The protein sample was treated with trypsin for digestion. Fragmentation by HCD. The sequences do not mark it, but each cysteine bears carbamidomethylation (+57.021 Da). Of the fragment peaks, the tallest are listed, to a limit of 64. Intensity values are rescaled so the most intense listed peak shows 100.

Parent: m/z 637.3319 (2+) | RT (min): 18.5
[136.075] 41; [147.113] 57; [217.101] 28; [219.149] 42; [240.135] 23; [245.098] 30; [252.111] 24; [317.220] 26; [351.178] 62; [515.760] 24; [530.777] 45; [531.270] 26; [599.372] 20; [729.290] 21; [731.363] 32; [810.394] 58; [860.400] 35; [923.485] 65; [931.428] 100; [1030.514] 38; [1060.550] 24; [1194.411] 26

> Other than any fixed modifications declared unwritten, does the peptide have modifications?
None.

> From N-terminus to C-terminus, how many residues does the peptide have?
11 residues.

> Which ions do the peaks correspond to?
147.113 y1 | 317.220 y3 | 810.394 y7 | 923.485 y8 | 1060.550 y9 | 530.777 y9++ | 351.178 b3 | 252.111 int(NH) | 136.075 imm(Y)

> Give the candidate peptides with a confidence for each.
VNHINESYGIK - high, 99%

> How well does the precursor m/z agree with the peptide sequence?
That is an error of +2.4 ppm, since the calculated m/z is 637.3304.

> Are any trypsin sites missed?
Zero missed sites.

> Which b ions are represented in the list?
b3.

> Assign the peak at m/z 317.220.
It is y3 at m/z 317.220: the last 3 residues (GIK), charge 1+.